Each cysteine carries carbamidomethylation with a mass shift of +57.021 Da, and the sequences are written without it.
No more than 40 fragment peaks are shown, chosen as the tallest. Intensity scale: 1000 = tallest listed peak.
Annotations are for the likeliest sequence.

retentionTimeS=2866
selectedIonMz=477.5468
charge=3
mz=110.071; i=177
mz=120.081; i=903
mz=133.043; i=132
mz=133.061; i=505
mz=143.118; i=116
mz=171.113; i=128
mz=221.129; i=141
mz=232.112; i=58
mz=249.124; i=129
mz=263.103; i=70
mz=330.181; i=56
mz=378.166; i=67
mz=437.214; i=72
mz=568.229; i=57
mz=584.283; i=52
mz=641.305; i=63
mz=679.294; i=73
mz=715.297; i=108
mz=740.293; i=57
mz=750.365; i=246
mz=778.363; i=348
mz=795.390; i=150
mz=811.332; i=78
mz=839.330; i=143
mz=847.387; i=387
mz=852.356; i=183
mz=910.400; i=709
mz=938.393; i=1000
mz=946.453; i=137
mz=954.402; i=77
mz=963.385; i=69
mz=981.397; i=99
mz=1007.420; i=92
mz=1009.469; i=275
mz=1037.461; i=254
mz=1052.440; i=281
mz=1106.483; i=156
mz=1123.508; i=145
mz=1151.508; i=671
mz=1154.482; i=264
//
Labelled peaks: y1 133.061, b2 171.113, b4 437.214, b5 584.283, b6 641.305, b7 778.363, b8 938.393, b9 1037.461, b10 1151.508, y2-NH3 263.103, a2 143.118, a7 750.365, a8 910.400, a9 1009.469, a10 1123.508, imm H 110.071, imm F 120.081, imm C(cam) 133.043
Leading candidate: VAEHFGHCVNFN
Match probability: 0.99
Elemental formula: C63H87N19O18S | Monoisotopic mass: 1429.6197 Da | Error: -0.8 ppm | Matched intensity: 67% | Bond coverage: 9 of 11 | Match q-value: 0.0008 | Observed mass: 1429.619 Da

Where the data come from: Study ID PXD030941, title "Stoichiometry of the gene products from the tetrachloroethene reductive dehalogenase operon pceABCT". Cleavage enzyme: trypsin. Instrument used: Orbitrap Exploris 480.